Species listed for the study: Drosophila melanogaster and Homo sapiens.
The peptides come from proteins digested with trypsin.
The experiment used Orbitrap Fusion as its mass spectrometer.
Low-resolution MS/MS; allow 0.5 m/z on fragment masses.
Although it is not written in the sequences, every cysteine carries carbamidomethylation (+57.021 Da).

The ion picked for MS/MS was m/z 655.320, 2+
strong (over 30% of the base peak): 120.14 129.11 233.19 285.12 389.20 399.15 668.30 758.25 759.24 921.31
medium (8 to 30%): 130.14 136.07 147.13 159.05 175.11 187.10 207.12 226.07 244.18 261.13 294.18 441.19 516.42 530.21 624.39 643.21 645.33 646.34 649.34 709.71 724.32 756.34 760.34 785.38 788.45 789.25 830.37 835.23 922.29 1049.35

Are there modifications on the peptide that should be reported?
Negative.

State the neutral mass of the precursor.
Multiplying (m/z − 1.00728) by 2 gives a neutral mass of 1308.625 Da.

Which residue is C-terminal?
Arginine, written R.

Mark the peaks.
758.25 → y6
233.19 → a2
921.31 → y7
759.24 → y6+i
389.20 → b3
399.15 → y3
643.21 → y5-18
261.13 → b2
1049.35 → y8
175.11 → y1
136.07 → immonium Y
922.29 → y7+i
649.34 → b5
294.18 → y2-18

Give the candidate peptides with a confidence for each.
FLQYPFDSHR, secure